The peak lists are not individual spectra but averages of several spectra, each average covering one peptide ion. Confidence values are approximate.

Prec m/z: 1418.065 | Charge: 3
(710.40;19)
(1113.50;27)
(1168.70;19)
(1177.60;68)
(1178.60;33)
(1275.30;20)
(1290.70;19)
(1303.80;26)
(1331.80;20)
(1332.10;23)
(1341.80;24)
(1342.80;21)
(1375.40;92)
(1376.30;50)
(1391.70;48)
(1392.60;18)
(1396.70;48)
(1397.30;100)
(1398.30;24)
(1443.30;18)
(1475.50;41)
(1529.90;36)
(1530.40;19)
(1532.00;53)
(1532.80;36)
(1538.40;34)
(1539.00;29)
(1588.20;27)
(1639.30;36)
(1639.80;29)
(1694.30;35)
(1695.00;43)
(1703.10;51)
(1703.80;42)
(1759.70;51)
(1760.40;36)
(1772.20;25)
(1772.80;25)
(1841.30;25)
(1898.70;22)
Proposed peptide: NDDLNYIQTLLTVSLTLHLLQADEHTLPIAADLM(ox)TSSR, probability 0.90
Mods: oxidation on M34
Elemental formula: C185H303N49O63S
Theoretical neutral mass: 4251.1733 Da
Protein: Vitellogenin-2 (VTG2, P02845)
Protein positions: 387-424
Explained peaks:
  710.40 y6
  1177.60 y11
  1178.60 y11 13C
  1275.30 y23++
  1290.70 y12
  1303.80 b11 or y35+++
  1332.10 y24++
  1341.80 y36+++
  1375.40 y25++
  1391.70 y13
  1392.60 y13 13C
  1475.50 y27++
  1532.00 y28++
  1538.40 b27++
  1588.20 y29++
  1639.30 y30++
  1639.80 y15-H2O
  1703.10 y31++
  1703.80 b15
  1759.70 y32++
  1772.20 b32++
  1772.80 y16
  1841.30 y33++

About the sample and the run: The sample under study is from Gallus gallus. Peptide fragmentation: CID. Low-resolution MS/MS; allow 0.5 m/z on fragment masses.